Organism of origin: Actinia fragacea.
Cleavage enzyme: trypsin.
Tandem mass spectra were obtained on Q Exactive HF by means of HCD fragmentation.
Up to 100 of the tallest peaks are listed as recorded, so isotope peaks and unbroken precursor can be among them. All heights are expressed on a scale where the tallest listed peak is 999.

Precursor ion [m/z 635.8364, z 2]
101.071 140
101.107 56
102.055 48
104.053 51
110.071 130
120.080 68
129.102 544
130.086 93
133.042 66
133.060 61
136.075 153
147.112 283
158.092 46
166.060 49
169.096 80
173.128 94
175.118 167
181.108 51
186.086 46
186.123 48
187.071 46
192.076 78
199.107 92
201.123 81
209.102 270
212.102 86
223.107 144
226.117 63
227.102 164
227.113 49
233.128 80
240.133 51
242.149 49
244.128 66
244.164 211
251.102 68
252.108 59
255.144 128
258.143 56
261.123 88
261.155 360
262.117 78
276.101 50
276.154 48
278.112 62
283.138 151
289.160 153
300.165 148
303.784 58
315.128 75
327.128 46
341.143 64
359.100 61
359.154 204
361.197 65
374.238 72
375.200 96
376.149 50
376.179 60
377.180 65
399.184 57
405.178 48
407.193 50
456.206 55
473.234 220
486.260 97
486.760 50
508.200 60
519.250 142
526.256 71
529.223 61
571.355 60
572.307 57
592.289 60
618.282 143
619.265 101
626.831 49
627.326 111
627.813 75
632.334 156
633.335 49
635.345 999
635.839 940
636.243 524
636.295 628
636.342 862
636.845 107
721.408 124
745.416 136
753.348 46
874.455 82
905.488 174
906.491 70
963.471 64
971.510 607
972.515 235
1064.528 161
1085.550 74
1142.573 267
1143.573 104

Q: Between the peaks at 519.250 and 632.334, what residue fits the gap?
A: That is a gap of 113.084, so it matches leucine or isoleucine (L/I) (residue mass 113.084).

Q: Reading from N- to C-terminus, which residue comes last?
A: R = arginine.

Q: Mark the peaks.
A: y1+ (175.118), y2+ (289.160), y4+ (519.250), y5+ (632.334), y6+ (745.416), y7+ (874.455), y8+ (971.510), y8++ (486.260), y9+ (1085.550), y10+ (1142.573), b2+ (186.123), b3+ (300.165), b5+ (526.256), y1-NH3+ (158.092), b2-NH3+ (169.096), b3-NH3+ (283.138), a1+ (101.107), parent-H2O++ (626.831), parent-NH3++ (627.326), parent++ (635.839), NPE internal (341.143), imm. E (102.055), y8++ isotope (486.760), y5+ isotope (633.335), parent++ isotope (636.342), parent++ 2nd isotope (636.845), y8+ isotope (972.515), y10+ isotope (1143.573)

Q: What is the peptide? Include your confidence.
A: KGNPELLTENR - high, 90%